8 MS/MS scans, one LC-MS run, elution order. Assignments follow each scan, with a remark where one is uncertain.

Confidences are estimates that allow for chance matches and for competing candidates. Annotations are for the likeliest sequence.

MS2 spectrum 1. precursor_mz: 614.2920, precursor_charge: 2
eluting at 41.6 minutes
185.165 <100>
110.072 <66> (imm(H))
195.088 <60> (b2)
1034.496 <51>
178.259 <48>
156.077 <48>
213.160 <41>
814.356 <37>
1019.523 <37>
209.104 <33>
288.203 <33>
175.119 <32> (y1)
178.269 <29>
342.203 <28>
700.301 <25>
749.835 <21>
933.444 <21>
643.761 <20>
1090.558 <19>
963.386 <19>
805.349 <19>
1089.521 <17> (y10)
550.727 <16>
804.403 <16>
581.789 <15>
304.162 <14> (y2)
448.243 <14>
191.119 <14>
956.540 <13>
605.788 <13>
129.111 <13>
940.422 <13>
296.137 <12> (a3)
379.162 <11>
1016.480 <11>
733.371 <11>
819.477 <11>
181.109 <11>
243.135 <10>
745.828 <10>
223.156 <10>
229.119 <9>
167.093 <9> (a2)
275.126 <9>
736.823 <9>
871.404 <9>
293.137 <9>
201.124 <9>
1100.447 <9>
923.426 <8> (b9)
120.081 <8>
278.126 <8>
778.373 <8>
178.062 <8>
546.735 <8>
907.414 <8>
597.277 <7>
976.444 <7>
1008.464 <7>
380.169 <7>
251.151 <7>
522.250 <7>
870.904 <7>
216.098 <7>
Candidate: HGESLGNIDER at M+1 (weak)

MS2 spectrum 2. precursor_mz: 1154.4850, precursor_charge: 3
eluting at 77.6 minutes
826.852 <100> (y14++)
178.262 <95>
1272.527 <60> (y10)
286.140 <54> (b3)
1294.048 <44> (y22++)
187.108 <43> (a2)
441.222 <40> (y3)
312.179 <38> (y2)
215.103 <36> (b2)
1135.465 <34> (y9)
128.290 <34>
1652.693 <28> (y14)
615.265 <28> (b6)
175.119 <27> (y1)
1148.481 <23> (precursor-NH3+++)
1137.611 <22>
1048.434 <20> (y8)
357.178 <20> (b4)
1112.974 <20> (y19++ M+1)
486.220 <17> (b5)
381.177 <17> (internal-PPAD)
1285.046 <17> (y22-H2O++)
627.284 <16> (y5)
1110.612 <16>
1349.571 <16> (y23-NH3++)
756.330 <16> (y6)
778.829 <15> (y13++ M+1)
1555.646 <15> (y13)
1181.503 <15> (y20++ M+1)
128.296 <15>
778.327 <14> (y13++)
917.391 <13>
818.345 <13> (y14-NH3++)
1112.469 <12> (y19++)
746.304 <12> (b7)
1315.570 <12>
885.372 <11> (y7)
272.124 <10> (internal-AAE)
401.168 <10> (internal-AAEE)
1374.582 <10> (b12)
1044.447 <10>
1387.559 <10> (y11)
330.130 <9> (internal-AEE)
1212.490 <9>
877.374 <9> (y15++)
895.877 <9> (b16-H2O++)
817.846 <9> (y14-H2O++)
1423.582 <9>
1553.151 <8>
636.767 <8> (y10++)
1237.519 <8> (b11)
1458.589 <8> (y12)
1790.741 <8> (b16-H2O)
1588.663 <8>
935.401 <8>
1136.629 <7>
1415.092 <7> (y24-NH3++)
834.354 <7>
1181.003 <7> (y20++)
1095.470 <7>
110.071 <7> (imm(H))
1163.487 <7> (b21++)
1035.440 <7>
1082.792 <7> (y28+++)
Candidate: DVAAEEMQPEHHGFETPPADHSYEEADEHR at M+1 (very strong)
Modifications: none
Share of listed intensity explained: 77%
Bond coverage: 24 of 29
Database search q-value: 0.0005
Residues the ladder does not order: D1-V2, P9-E10, G13-E15, A26-D27

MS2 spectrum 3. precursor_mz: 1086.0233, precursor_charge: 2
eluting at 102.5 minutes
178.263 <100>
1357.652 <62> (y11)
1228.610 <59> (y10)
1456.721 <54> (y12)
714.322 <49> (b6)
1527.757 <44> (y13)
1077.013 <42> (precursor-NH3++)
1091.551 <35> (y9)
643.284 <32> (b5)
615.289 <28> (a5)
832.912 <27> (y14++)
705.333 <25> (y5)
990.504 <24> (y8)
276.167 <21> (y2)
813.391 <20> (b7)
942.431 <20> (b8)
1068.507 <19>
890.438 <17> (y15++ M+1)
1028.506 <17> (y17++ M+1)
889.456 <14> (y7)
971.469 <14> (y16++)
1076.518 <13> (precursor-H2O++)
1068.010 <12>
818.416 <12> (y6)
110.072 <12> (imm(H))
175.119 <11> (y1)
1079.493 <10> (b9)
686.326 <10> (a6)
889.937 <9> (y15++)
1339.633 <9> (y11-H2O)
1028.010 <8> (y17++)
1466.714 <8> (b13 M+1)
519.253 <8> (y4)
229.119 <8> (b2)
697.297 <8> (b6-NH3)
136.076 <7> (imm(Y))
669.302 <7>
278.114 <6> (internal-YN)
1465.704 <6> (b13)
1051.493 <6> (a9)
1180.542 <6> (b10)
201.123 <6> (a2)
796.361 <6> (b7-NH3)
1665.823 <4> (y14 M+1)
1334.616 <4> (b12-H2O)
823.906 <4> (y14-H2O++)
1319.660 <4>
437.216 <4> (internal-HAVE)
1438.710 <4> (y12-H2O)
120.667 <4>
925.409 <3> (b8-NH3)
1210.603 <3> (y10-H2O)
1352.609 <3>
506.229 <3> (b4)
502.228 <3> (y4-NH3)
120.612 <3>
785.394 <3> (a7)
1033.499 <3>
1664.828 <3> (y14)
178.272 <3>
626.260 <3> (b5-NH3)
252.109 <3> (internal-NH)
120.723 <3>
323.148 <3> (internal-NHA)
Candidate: DIYNHAVEHTTAIWNETR at M+1 (very strong)
Modifications: none
Share of listed intensity explained: 84%
Bond coverage: 16 of 17
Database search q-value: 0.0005
Residues the ladder does not order: N15-E16

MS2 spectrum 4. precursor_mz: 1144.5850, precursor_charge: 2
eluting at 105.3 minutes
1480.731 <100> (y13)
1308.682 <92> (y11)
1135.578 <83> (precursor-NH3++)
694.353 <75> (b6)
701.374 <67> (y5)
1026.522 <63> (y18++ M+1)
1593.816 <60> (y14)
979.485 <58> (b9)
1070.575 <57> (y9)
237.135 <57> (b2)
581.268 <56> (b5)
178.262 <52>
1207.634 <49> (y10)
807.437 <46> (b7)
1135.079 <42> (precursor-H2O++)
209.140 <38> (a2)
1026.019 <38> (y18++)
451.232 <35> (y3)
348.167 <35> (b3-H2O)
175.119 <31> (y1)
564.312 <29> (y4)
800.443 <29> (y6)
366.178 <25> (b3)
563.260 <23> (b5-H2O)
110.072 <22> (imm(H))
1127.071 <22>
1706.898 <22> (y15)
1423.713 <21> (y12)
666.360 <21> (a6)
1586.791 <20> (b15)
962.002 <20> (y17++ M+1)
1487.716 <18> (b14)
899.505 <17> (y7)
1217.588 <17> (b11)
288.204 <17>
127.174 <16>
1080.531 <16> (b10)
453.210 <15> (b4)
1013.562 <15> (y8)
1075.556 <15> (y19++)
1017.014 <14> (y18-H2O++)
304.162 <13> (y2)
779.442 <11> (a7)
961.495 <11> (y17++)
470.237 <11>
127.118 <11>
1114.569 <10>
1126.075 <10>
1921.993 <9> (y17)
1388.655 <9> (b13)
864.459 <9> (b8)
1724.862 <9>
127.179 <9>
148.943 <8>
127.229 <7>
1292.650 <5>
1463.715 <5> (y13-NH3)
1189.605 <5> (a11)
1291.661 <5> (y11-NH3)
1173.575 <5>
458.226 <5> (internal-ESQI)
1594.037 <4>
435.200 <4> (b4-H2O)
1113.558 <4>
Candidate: HVESQILGDTHGNVVHLFER at M+1 (very strong)
Modifications: none
Share of listed intensity explained: 89%
Bond coverage: 19 of 19
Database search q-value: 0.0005
Residues the ladder does not order: none

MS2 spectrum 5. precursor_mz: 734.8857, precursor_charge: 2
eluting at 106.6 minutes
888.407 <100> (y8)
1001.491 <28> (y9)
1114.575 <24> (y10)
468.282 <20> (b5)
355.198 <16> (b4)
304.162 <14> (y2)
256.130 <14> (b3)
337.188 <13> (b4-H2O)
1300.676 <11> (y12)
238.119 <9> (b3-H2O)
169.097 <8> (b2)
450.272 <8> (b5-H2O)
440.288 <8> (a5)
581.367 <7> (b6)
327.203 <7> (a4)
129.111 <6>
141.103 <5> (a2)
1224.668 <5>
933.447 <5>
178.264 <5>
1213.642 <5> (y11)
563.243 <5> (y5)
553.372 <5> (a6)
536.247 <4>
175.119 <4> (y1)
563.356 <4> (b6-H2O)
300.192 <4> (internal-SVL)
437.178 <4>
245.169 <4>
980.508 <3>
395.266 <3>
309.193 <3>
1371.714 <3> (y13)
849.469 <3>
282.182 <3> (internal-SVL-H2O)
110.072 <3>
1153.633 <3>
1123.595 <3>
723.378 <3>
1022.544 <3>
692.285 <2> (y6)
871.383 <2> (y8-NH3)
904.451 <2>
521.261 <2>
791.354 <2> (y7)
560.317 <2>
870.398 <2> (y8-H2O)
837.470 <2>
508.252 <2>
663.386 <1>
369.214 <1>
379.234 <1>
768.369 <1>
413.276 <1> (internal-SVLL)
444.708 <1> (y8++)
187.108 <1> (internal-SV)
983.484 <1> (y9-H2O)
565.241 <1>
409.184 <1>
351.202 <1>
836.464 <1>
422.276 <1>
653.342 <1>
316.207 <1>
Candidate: PASVLLPVEGSDER (very strong)
Modifications: none
Share of listed intensity explained: 81%
Bond coverage: 11 of 13
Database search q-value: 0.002
Residues the ladder does not order: G10-D12

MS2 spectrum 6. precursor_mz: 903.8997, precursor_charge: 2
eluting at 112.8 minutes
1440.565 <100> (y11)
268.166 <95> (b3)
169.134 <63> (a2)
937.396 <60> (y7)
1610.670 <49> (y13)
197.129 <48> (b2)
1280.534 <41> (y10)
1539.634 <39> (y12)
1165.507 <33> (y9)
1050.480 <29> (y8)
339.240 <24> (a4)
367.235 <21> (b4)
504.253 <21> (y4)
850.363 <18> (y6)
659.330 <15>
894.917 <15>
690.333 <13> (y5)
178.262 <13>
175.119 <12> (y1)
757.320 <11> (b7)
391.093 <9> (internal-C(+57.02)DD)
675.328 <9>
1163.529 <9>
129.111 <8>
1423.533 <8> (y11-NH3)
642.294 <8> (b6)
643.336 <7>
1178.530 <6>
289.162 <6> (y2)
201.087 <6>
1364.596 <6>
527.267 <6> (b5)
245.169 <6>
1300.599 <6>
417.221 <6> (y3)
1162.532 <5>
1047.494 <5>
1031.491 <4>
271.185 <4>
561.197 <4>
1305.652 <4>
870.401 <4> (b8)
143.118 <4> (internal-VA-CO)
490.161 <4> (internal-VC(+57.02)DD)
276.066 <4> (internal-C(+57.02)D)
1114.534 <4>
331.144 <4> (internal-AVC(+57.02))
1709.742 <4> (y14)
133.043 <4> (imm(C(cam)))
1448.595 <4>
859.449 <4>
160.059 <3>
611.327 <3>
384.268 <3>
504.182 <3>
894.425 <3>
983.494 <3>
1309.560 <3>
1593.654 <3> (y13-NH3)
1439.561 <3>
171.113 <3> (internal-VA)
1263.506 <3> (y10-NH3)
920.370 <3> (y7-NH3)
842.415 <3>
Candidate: PVAVC(+57.02)DDISC(+57.02)WSQNR (very strong)
Modifications: carbamidomethylation on C5 and carbamidomethylation on C10
Share of listed intensity explained: 81%
Bond coverage: 14 of 14
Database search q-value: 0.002
Residues the ladder does not order: none

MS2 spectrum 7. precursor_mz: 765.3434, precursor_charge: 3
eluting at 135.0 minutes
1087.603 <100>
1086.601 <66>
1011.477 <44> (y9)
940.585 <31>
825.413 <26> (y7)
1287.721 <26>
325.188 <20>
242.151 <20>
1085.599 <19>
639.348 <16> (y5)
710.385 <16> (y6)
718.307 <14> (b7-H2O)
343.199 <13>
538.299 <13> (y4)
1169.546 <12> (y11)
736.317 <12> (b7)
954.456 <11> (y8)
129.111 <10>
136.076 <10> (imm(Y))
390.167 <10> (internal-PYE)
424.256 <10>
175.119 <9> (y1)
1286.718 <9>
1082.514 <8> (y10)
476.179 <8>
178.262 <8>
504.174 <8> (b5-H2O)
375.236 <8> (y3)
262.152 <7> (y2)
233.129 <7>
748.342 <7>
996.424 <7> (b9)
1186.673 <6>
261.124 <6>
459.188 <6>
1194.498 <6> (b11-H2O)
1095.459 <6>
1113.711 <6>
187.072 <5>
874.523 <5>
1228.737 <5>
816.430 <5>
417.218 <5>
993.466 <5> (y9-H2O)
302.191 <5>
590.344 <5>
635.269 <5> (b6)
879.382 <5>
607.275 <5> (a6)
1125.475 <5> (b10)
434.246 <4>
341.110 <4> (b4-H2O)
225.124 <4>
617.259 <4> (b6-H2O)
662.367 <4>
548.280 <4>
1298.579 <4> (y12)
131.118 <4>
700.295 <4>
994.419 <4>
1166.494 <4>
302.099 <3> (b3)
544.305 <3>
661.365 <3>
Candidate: EN(+0.98)GGYITPYESAGEDATYISR (strong)
Modifications: deamidation on N2
Share of listed intensity explained: 37%
Bond coverage: 15 of 20
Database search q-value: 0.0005
Residues the ladder does not order: E1-G3, G4-I6, P8-Y9

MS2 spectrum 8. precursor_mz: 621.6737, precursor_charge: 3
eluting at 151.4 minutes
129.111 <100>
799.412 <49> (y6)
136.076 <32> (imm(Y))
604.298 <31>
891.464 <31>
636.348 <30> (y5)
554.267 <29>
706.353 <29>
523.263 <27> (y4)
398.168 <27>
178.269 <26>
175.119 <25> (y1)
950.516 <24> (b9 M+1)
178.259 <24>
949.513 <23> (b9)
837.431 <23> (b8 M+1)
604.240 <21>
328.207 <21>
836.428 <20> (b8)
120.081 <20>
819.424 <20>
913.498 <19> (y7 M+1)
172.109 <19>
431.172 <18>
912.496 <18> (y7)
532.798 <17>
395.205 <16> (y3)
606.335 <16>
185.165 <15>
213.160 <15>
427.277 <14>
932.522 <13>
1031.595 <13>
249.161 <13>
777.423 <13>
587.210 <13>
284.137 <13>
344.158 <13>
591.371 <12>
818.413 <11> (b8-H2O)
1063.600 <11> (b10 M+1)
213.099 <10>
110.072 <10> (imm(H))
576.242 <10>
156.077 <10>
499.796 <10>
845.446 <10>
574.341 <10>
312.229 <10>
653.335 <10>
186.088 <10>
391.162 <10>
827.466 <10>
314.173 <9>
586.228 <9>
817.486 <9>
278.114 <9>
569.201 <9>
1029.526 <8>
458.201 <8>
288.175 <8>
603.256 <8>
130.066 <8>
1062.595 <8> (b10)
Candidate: INHADLTALLYIQGYR at M+2 (strong)
Modifications: none
Share of listed intensity explained: 31%
Bond coverage: 7 of 15
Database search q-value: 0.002
Residues the ladder does not order: I1-A8, G14-Y15

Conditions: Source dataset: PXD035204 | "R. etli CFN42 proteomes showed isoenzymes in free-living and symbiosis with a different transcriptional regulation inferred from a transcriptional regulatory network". Sample source (organism): Rhizobium etli CFN 42. The sample: strain: CFN42; material: free-living cells; setting: free-living culture; time: 6 h growth; medium: minimal medium with ammonium chloride and succinate. For digestion, trypsin was used. Fragment spectra were generated by HCD and measured on LTQ.